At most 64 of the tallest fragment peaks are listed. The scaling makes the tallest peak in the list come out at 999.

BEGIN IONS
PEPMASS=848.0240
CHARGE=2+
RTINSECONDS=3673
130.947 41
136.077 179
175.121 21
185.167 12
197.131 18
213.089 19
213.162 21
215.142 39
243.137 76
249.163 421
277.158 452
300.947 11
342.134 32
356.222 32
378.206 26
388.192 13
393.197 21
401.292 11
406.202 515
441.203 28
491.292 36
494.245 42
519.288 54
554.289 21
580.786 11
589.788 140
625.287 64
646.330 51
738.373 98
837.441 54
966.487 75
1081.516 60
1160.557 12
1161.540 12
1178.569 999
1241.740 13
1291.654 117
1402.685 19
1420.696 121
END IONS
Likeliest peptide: IVIQTANELQAILIR [90%]
PTMs: none
Precursor error: +14.4 ppm
Backbone bonds with an ion: 4 of 14
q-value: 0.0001
Order not fixed by the main ion series: I1-V2, I3-Q4, T5-I12
Peak assignments: [(175.121, "y1"), (185.167, "a2"), (213.162, "b2"), (401.292, "y3"), (1241.740, "y11")]

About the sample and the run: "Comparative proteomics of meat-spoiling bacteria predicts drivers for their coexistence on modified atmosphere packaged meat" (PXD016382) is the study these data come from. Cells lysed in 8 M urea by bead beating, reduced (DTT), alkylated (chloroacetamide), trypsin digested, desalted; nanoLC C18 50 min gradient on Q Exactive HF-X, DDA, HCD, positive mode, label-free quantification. Sample conditions: material: bacterial cells; medium: meat simulation medium; time: exponential growth phase. Proteins were digested with trypsin. MS/MS on Q Exactive HF-X, fragmentation by HCD.